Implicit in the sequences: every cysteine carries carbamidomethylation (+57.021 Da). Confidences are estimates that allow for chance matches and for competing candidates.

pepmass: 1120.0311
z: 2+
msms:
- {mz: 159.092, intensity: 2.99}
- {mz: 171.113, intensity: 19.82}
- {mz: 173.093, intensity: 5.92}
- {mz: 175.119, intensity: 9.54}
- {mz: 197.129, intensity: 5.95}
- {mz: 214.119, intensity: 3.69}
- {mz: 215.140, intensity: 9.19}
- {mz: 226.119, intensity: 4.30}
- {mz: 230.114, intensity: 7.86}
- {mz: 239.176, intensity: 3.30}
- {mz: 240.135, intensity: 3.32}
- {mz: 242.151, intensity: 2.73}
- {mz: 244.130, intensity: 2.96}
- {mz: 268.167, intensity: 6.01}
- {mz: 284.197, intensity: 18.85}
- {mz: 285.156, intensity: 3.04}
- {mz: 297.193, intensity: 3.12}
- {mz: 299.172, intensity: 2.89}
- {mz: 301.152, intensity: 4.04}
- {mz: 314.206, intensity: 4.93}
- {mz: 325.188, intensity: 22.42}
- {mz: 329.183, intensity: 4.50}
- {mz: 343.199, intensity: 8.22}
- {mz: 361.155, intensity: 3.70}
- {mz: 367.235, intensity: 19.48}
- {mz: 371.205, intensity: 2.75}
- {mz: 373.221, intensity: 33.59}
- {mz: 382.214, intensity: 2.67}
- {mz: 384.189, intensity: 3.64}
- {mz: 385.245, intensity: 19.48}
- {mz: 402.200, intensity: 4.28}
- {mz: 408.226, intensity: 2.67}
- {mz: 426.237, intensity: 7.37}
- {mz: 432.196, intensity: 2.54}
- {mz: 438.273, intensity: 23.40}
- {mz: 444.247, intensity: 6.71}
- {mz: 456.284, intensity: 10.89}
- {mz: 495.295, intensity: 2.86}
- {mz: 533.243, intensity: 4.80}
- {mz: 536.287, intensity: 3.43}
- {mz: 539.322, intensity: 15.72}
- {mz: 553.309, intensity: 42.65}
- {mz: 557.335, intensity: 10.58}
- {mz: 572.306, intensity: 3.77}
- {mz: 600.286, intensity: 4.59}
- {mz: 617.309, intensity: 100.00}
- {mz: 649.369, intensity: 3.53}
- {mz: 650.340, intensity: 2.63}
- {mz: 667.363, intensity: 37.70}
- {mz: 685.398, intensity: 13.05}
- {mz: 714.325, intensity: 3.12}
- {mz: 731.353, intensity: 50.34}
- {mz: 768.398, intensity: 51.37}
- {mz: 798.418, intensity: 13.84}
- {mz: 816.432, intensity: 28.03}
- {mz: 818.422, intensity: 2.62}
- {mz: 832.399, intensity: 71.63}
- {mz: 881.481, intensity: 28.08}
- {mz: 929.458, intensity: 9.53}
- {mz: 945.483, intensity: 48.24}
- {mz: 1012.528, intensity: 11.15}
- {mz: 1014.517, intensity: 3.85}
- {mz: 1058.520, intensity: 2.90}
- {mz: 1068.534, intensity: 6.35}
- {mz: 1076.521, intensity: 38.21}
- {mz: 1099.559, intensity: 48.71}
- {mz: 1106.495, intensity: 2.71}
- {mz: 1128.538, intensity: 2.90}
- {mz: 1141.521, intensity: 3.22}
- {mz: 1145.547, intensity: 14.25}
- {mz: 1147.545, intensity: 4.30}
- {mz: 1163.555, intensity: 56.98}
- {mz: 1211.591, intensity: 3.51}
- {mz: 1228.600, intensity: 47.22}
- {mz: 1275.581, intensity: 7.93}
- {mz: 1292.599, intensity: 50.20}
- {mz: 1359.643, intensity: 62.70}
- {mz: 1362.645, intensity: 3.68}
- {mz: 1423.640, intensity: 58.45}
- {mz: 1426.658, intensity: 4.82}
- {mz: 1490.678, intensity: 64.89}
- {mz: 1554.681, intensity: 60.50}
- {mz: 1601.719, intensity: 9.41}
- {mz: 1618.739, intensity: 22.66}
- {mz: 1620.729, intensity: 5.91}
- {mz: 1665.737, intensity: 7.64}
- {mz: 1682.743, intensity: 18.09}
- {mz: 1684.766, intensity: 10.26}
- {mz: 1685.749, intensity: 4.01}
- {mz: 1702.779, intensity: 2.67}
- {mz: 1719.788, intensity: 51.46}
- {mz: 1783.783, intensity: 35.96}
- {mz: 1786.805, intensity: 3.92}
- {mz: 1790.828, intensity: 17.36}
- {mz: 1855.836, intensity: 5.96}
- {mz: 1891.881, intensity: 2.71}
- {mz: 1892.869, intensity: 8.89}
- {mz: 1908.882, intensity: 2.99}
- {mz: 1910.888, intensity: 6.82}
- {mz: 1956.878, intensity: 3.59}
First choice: AVITATQMMESMITNPM[+15.9949]PTR (high, 99%)
Chemical formula: C92H159N25O31S4
Matched intensity: 82%
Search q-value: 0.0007
Measured neutral mass: 2238.048 Da
Assignments:
617.309 y5
832.399 y7
1490.678 y13-CH4SO
1359.643 y12-CH4SO
1554.681 y13
1423.640 y12
1163.555 b11
1719.788 y15-CH4SO
768.398 y7-CH4SO
731.353 y6
1292.599 y11
1099.559 y10-CH4SO
945.483 y8
1228.600 y11-CH4SO
553.309 y5-CH4SO
1076.521 b10
1783.783 y15
373.221 y3
881.481 y8-CH4SO
816.432 b8
438.273 b5-H2O
1618.739 y14-CH4SO
171.113 b2
367.235 b4-H2O
385.245 b4
284.197 b3
1682.743 y14
1790.828 y16-CH4SO
539.322 b6-H2O
798.418 b8-H2O
1012.528 y9-CH4SO
456.284 b5
557.335 b6
175.119 y1
929.458 b9-H2O
215.140 int(IT)
1275.581 y11-NH3
230.114 int(TQ)
426.237 int(ITNP)
197.129 int(IT-H2O)
173.093 int(TA)
314.206 int(VIT)
600.286 y5-NH3
329.183 int(ITN)
402.200 int(TATQ)
301.152 int(ATQ)
361.155 int(TQM)
714.325 y6-NH3
1891.881 y17-CH4SO
1702.779 b16-NH3

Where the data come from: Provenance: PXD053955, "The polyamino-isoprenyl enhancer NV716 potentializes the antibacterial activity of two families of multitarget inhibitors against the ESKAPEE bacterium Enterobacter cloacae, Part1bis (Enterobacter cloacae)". The analysed material came from Enterobacter cloacae. The sample: strain: ATCC 23355; material: cell lysate; extract: streptavidin enrichment of click-labelled proteins. Enzymatic digestion was performed using trypsin. Recorded on Q Exactive Plus. Multiply charged fragments may be listed at their singly charged m/z, since the data were charge-deconvoluted.